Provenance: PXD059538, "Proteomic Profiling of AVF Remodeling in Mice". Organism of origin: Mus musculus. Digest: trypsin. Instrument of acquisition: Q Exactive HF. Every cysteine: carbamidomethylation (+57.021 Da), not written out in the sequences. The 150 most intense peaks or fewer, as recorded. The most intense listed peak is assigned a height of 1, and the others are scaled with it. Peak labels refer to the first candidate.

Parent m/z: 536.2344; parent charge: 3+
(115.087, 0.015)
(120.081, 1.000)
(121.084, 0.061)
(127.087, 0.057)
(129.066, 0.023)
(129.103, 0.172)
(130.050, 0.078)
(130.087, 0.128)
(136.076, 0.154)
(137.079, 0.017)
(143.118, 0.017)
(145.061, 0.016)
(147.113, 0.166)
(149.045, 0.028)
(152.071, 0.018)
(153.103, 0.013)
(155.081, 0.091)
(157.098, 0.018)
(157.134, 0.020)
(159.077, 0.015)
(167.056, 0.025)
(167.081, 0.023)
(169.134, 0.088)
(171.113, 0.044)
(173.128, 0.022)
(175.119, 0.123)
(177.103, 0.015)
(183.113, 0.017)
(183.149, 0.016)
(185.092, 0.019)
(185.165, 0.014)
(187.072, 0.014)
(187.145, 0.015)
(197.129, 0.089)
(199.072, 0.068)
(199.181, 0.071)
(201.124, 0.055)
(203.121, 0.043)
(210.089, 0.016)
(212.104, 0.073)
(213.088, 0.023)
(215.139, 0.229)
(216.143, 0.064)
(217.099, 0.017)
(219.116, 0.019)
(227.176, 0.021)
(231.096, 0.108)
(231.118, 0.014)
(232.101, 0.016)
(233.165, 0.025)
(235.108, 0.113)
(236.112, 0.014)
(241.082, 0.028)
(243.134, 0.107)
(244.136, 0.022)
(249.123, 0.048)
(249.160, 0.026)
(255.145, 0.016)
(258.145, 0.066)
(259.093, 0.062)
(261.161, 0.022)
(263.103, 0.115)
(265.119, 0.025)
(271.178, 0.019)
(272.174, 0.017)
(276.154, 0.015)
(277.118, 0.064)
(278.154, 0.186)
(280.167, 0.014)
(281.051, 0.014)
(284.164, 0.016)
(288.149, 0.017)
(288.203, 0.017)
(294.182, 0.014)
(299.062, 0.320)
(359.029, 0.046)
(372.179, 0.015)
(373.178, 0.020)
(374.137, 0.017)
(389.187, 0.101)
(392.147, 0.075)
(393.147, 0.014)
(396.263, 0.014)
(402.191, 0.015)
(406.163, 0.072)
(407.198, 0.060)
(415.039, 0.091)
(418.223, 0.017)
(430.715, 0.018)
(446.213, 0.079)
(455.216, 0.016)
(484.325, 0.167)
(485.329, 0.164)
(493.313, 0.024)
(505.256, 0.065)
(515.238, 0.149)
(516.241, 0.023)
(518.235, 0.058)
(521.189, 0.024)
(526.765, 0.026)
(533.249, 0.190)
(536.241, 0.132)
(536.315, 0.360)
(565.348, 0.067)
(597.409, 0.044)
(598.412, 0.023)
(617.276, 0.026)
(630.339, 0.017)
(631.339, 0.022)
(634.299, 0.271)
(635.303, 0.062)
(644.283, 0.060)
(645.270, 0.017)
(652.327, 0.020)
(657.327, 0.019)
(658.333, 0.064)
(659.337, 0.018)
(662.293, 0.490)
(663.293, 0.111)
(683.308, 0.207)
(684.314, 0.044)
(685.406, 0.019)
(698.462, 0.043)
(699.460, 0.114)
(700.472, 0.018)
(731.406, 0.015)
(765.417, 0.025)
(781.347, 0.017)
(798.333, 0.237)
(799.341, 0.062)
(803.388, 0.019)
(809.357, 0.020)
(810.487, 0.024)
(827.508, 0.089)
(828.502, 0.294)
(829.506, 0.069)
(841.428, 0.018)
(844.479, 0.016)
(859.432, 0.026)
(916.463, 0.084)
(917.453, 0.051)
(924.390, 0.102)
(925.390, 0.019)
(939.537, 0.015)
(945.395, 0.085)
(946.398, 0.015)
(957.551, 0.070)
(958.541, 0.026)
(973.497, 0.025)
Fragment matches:
  147.11 y1
  278.15 y2
  407.20 y3
  683.31 y5
  798.33 y6
  945.40 y7
  288.15 b2
  446.21 b4
  533.25 b5
  662.29 b6
  809.36 b7
  924.39 b8
  129.10 y1-H2O
  130.09 y1-NH3
  389.19 y3-H2O
  518.24 y4-H2O
  515.24 b5-H2O
  644.28 b6-H2O
  645.27 b6-NH3
  418.22 a4
  505.26 a5
  634.30 a6
  374.14 int. EFD-H2O
  392.15 int. EFD
  406.16 int. FEE
  521.19 int. DFEE
  120.08 immonium F
  121.08 immonium F 13C
  393.15 int. EFD 13C
  516.24 b5-H2O 13C
  635.30 a6 13C
  663.29 b6 13C
  684.31 y5 13C
  799.34 y6 13C
  925.39 b8 13C
  946.40 y7 13C
Likeliest peptide: RMTGSEFDFEEMK - 99%
Protein match: Rab GDP dissociation inhibitor beta (Gdi2, Q61598)
Location: 423-435
Species: Mus musculus
Precursor neutral mass: 1605.681 Da